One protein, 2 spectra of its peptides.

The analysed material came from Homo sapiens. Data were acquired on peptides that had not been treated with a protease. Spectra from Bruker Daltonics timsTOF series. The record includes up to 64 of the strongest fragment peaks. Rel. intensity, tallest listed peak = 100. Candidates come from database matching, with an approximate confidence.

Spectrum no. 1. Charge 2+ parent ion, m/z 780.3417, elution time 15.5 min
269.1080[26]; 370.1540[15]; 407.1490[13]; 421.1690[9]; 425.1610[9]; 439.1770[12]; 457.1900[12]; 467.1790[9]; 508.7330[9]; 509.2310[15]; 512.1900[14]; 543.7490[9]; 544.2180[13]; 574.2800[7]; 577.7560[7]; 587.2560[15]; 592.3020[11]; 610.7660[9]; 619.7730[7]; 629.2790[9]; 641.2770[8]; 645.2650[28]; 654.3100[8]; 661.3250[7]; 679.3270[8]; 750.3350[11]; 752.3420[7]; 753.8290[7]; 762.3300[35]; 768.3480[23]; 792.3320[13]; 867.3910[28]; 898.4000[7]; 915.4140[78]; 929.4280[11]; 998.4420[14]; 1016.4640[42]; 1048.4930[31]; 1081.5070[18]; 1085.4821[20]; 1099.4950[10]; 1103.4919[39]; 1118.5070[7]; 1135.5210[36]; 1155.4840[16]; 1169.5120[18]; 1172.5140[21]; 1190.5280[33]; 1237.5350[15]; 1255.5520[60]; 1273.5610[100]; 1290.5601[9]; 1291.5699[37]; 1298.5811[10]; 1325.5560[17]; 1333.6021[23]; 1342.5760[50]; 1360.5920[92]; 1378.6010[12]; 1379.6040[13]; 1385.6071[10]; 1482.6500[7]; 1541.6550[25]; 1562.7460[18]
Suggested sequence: SSSYSKQFTSSTSY
Probability correct: 99%
Assigned peaks: 1273.5610 (b12-H2O+), 1360.5920 (b13-H2O+), 915.4140 (b8+), 1016.4640 (b9+), 1103.4919 (b10+), 1291.5699 (b12+), 1135.5210 (y10+), 1190.5280 (b11+), 1048.4930 (y9+), 645.2650 (y6+), 269.1080 (y2+), 768.3480 (b7+), 1172.5140 (b11-H2O+), 1085.4821 (b10-H2O+), 587.2560 (b11-NH3++), 370.1540 (y3+), 998.4420 (b9-H2O+), 512.1900 (b5+), 407.1490 (b4-H2O+), 544.2180 (y5+), 792.3320 (y7+), 1379.6040 (b13+ M+1), 1378.6010 (b13+), 457.1900 (y4+), 439.1770 (y4-H2O+), 750.3350 (b7-H2O+), 1385.6071 (y12+), 1298.5811 (y11+), 508.7330 (b9++), 425.1610 (b4+), 641.2770 (y11-NH3++), 898.4000 (b8-NH3+), 1118.5070 (y10-NH3+)

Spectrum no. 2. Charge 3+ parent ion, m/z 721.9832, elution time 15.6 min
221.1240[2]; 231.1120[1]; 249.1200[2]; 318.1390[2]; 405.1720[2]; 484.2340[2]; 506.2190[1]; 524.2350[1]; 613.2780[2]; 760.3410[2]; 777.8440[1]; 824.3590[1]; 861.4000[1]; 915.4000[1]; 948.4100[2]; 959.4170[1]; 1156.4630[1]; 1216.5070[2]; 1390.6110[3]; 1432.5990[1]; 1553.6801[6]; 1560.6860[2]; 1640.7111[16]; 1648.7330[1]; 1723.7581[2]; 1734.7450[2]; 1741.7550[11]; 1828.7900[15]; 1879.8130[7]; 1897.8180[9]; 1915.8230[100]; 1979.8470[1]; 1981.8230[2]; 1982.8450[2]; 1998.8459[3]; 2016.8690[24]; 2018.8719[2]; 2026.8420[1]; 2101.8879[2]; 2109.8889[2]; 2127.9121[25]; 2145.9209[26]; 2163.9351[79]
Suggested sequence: FTSSTSYNRGDSTFESKSY
Probability correct: 99%
Assigned peaks: 1915.8230 (y17+), 2163.9351 (parent+), 2016.8690 (y18+), 1640.7111 (y14+), 1828.7900 (y16+), 1741.7550 (y15+), 1897.8180 (y17-H2O+), 1553.6801 (y13+), 1998.8459 (y18-H2O+), 1390.6110 (y12+), 613.2780 (y5+), 484.2340 (y4+), 1982.8450 (b18+), 760.3410 (y6+), 948.4100 (y8+), 1723.7581 (y15-H2O+), 1216.5070 (b11+), 405.1720 (b4-H2O+), 249.1200 (b2+), 221.1240 (a2+), 318.1390 (b3-H2O+), 506.2190 (b5-H2O+), 861.4000 (y7+), 524.2350 (b5+), 231.1120 (b2-H2O+)

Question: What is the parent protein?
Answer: Fibrinogen alpha chain (FGA, P02671).

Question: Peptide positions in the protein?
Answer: SSSYSKQFTSSTSY (576-589), FTSSTSYNRGDSTFESKSY (583-601).

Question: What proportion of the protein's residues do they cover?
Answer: Covered residues: 26/866 (3%).